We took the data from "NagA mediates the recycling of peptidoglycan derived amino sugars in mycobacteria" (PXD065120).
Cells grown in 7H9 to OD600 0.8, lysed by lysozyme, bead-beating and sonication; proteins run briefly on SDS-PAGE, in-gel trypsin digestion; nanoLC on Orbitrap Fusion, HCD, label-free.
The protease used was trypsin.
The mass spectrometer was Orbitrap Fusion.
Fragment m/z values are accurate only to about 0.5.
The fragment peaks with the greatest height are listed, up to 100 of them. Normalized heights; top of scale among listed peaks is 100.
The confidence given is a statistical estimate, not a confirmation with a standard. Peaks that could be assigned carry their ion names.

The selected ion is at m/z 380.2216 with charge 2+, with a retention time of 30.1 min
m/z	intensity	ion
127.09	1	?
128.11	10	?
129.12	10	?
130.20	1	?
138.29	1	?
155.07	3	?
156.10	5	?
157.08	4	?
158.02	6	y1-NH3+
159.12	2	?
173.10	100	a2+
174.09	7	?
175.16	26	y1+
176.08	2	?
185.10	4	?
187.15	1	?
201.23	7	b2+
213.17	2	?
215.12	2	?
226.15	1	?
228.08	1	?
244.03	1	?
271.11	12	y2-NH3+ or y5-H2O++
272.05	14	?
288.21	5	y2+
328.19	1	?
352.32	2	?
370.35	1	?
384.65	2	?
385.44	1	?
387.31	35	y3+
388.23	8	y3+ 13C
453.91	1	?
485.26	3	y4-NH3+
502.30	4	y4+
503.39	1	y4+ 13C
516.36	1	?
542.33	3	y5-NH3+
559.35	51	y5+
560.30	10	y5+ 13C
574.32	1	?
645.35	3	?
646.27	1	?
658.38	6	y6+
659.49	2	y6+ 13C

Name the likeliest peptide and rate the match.
1) TVGDVLR	confident, 99%

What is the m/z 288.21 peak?
m/z 288.21 is due to y2+, that is, the last 2 residues (LR), charge 1+.